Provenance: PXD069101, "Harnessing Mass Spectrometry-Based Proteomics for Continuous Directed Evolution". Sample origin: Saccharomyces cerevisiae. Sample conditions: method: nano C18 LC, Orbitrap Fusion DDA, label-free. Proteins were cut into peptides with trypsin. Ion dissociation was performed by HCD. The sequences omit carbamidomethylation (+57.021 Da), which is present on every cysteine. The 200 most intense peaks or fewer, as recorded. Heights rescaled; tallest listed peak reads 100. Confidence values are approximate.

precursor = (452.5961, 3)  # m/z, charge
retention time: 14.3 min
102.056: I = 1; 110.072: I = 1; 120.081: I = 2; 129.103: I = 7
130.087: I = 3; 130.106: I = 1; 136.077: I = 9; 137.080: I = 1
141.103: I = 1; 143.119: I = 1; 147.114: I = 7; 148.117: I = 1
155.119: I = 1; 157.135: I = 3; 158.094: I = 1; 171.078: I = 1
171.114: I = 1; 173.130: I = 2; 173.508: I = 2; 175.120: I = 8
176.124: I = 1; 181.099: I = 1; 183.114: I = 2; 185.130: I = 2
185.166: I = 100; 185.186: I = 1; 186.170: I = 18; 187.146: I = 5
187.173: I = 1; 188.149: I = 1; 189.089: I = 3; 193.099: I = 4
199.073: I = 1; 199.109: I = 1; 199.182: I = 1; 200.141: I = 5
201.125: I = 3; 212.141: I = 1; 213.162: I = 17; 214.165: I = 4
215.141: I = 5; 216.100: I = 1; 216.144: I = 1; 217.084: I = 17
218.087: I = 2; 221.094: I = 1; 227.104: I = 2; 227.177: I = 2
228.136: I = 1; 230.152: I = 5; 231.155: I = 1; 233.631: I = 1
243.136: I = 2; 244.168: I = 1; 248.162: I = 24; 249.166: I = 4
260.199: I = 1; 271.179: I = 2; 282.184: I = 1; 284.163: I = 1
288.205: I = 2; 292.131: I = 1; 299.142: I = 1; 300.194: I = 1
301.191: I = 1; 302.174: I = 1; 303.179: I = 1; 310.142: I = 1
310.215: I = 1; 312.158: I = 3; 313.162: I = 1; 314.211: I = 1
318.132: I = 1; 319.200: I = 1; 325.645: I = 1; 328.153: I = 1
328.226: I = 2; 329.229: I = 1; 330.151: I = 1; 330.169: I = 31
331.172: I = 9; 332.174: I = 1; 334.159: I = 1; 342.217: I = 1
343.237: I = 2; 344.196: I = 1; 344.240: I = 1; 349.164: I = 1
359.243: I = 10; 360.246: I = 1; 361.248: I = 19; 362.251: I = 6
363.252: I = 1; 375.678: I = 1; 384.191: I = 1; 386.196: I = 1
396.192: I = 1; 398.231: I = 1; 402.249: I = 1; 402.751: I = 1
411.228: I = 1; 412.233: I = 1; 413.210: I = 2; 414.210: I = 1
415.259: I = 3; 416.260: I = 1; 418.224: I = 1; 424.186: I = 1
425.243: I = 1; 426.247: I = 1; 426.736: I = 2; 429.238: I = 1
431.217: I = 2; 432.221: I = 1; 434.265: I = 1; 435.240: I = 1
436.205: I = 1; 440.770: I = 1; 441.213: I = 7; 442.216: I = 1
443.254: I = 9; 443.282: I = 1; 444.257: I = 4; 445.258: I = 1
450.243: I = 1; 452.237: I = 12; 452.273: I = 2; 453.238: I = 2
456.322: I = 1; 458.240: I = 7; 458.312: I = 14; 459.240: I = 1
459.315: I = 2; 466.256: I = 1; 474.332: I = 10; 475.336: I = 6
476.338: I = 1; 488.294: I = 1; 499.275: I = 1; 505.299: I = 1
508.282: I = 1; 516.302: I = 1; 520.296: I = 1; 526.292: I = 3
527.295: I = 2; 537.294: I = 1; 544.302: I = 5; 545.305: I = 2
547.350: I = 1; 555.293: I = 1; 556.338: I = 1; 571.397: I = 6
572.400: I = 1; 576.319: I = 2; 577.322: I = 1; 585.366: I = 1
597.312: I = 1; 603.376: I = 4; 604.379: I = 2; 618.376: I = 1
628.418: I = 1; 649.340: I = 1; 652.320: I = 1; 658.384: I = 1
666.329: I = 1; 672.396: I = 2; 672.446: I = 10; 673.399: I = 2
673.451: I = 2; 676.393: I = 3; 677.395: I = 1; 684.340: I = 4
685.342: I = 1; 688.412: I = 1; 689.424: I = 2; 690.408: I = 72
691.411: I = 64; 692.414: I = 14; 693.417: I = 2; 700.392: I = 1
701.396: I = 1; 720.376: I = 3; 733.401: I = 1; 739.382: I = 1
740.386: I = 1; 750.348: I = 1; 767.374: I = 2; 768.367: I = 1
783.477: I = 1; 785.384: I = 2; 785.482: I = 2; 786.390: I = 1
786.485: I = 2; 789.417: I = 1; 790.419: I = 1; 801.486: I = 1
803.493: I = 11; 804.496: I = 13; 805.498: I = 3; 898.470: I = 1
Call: KTNNPETLVALR (99%)
Chemical formula: C58H102N18O19
Monoisotopic mass: 1354.7569 Da
Precursor error: +7.1 ppm
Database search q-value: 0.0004
Protein match: Pyruvate kinase 1 (CDC19, P00549)
Termini: one end was not made by the enzyme
Residues the ladder does not order: K1-T2
Annotation:
y1	175.120
y2	288.205
y3	359.243
y4	458.312
y5	571.397
y6	672.446
y7	801.486
b2	230.152
b3	344.196
b4	458.240
b5	555.293
b6	684.340
b7	785.384
b8	898.470
b9++	499.275
y1-NH3	158.094
y2-NH3	271.179
y3-NH3	342.217
y7-H2O	783.477
y8-H2O++	440.770
b2-H2O	212.141
b4-NH3	441.213
b6-H2O	666.329
b6-NH3++	334.159
b7-H2O	767.374
b7-H2O++	384.191
a5	527.295
E immonium	102.056
y1 iso1	176.124
b2 iso1	231.155
y3 iso1	360.246
b4-NH3 iso1	442.216
b4 iso1	459.240
y4 iso1	459.315
y5 iso1	572.400
y6 iso1	673.451
b6 iso1	685.342
b7 iso1	786.390